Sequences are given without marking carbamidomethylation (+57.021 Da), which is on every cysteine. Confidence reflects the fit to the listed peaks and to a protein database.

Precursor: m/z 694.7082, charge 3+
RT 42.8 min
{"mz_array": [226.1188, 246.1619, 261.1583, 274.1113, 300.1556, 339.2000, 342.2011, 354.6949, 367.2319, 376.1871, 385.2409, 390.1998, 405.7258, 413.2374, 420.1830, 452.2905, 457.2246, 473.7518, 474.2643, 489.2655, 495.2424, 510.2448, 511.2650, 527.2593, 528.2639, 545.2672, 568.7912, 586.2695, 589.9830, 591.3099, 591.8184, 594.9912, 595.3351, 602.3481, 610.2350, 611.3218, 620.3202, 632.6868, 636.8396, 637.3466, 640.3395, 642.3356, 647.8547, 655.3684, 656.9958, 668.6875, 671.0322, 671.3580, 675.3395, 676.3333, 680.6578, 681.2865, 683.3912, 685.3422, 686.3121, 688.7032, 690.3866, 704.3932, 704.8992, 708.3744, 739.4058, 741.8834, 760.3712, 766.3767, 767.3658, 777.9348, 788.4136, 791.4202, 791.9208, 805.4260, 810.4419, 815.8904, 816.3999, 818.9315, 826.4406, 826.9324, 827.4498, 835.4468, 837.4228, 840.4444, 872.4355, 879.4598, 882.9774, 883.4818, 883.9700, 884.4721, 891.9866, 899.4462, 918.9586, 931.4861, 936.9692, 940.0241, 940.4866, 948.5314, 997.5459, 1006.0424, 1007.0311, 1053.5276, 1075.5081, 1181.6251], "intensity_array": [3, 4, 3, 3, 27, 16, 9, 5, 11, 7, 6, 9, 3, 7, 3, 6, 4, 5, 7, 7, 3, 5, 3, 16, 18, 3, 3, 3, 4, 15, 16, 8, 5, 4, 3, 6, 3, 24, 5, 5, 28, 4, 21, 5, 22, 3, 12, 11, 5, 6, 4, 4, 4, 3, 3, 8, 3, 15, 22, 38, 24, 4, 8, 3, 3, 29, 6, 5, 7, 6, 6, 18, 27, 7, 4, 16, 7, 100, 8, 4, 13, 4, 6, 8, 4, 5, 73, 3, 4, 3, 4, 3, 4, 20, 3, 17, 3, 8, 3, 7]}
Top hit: ADLIDFLIKNEAVLHNEK (high)
Formula: C94H152N24O29
Monoisotopic mass: 2081.1157 Da
Mass error: -6.2 ppm
Explained intensity: 61%
Cleavages seen: 14 of 17
Protein: Methylglyoxal synthase (mgsA, A0A444W5S6)
Neutral mass: 2081.103 Da
Order not shown by the fragments: N10-E11, N16-K18
Peak assignments: 390.1998 y3, 527.2593 y4, 640.3395 y5, 739.4058 y6, 810.4419 y7, 405.7258 y7 2+, 1053.5276 y9, 1181.6251 y10, 591.3099 y10 2+, 647.8547 y11 2+, 704.3932 y12 2+, 777.9348 y13 2+, 835.4468 y14 2+, 891.9866 y15 2+, 594.9912 y15 3+, 948.5314 y16 2+, 632.6868 y16 3+, 1006.0424 y17 2+, 671.0322 y17 3+, 300.1556 b3, 413.2374 b4, 528.2639 b5, 675.3395 b6, 788.4136 b7, 636.8396 b11 2+, 826.4406 y14-H2O 2+, 826.9324 y14-NH3 2+, 882.9774 y15-H2O 2+, 940.0241 y16-NH3 2+, 883.4818 b8-H2O, 385.2409 a4, 688.7032 precursor-H2O 3+, 261.1583 int FL, 342.2011 int DLI, 376.1871 int IDF, 457.2246 int DLID, 489.2655 int LIDF, 637.3466 b11 2+ 13C, 704.8992 y12 2+ 13C

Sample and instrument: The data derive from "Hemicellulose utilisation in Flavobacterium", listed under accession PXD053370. Source species: Flavobacterium sp. F52. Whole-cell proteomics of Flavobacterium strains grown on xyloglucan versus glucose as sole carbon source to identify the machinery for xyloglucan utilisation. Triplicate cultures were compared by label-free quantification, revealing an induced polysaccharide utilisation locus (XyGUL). Experimental condition: strain: DSM2064 (UW101); material: whole cells; medium: minimal A medium with glucose. Digested with trypsin. MS used: Orbitrap Fusion.